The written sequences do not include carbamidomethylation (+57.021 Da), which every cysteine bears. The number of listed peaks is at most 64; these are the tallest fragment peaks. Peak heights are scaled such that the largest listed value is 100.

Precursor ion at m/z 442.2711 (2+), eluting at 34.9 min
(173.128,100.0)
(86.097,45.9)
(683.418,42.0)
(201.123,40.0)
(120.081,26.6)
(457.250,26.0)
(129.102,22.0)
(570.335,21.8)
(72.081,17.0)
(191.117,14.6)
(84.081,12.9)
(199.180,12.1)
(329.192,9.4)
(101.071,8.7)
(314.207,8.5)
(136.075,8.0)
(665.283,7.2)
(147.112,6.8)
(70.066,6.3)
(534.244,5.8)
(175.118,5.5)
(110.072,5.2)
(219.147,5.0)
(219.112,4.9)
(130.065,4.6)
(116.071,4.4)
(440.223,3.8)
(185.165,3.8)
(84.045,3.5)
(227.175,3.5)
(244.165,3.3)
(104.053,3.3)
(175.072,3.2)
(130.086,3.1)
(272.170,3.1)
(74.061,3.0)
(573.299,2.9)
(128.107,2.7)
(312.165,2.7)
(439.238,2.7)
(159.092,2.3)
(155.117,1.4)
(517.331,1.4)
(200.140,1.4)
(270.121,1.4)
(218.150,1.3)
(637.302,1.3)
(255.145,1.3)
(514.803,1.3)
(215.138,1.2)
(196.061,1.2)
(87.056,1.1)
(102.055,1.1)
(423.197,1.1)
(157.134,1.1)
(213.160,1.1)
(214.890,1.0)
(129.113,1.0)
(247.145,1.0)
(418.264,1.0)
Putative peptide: TVLIQGPR, secure
Mods: none
Calculated monoisotopic mass: 882.5287 Da
Explained intensity: 69%
Bond coverage: 6 of 7
Source protein: Large ribosomal subunit protein eL18 (103315334, A0A7M7H1R7)
Residues: 136-143
Measured neutral mass: 882.528 Da
Stretches of unproven order: T1-V2
What each peak is:
mz,ion
175.12,y1 +R
272.17,y2 +P
329.19,y3 +G
457.25,y4 +Q
570.34,y5 +I
683.42,y6 +L
201.12,b2 +TV
314.21,b3 +L
255.15,y2-17
312.17,y3-17
439.24,y4-18
440.22,y4-17
74.06,a1
173.13,a2
185.17,int VL-28
199.18,int LI-28
213.16,int VL
227.18,int LI
70.07,immonium P
72.08,immonium V
84.05,immonium Q-17
86.10,immonium L/I
101.07,immonium Q
129.11,immonium R

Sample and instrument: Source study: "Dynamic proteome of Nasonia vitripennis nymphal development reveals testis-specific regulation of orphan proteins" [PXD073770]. Organism of origin: Nasonia vitripennis. Proteins were proteolysed with trypsin. Instrument used: Q Exactive HF.